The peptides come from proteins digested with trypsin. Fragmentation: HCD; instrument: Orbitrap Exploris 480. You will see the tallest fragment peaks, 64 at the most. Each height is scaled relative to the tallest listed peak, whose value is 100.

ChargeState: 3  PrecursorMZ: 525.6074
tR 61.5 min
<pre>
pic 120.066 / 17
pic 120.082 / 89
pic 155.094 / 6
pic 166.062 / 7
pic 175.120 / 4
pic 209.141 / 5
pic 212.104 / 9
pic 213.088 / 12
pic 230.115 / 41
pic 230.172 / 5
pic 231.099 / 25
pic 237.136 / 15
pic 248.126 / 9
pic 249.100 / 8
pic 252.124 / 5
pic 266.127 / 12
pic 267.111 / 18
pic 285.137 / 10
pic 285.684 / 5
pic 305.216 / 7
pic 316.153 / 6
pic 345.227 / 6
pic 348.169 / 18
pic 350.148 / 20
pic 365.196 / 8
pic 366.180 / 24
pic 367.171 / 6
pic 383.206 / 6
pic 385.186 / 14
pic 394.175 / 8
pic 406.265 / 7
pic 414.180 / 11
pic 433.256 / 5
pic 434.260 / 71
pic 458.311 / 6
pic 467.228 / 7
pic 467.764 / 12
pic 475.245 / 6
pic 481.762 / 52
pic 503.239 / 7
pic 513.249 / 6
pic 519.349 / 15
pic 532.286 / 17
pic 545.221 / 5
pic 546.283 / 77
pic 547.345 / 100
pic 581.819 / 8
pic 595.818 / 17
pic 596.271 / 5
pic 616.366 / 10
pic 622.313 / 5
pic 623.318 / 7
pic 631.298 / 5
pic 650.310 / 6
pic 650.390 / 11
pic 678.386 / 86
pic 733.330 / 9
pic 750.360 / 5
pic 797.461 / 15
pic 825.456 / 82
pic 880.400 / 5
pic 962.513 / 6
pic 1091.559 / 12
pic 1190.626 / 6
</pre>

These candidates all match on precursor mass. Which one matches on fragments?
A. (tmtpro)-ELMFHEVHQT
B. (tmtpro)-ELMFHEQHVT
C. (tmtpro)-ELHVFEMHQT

A fits best.

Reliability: 99%
Fragment matches:
mz,ion
120.066,y1
120.082,imm. F
209.141,int. VH-CO
230.115,y2-H2O
231.099,y2-NH3
237.136,int. VH
248.126,y2
249.100,int. HE-H2O
266.127,int. HQ
267.111,int. HE
285.137,int. FH
305.216,tag ion
348.169,int. HEV-H2O
365.196,int. VHQ
366.180,int. HEV
367.171,y3-H2O
385.186,y3
406.265,a1
414.180,int. FHE
434.260,b1
467.228,y4-NH3
481.762,b5^2+
503.239,int. HEVH
513.249,int. FHEV
519.349,a2
545.221,int. MFHE
546.283,b6^2+
547.345,b2
595.818,b7^2+
596.271,y5-NH3
650.390,a3
678.386,b3
733.330,y6-NH3
750.360,y6
797.461,a4
825.456,b4
880.400,y7-NH3
962.513,b5
1091.559,b6
1190.626,b7